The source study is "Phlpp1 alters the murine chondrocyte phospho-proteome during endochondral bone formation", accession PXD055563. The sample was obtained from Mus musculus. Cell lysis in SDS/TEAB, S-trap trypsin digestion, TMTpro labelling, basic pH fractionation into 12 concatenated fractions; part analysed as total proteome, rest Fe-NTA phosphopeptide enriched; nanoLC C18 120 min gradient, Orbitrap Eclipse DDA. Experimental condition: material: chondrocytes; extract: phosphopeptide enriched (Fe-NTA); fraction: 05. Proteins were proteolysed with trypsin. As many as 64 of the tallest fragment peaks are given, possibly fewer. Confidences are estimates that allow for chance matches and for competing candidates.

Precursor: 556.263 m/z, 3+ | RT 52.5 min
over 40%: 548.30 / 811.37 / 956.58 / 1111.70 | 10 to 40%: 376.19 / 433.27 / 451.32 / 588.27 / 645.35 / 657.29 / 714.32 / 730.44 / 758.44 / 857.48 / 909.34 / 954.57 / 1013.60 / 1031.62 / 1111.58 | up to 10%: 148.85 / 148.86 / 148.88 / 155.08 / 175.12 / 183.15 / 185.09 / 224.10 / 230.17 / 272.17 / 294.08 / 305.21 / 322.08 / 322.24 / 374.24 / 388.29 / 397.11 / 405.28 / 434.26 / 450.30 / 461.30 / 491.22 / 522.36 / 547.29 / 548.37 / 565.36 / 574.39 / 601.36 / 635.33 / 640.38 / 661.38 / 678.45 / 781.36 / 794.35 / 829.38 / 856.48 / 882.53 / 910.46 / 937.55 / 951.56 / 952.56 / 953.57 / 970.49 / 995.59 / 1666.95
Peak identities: 175.12 (y1) | 305.21 (tag ion) | 322.08 (internal PGS(ph)) | 376.19 (y3) | 405.28 (a1) | 433.27 (b1) | 491.22 (y4) | 548.30 (b2) | 588.27 (y5) | 645.35 (b3) | 657.29 (y6-H3PO4) | 714.32 (y7-H3PO4) | 730.44 (a4) | 758.44 (b4) | 811.37 (y8-H3PO4) | 909.34 (y8)
Call: (tmtpro)-QDPIPGS(ph)PDNSR
Confidence in the match: 99%
Chemical formula: C60[13C]7H109N18[15N]2O27P | Theoretical neutral mass: 1665.7684 Da | Share of listed intensity explained: 43% | Backbone bonds with an ion: 8 of 11 | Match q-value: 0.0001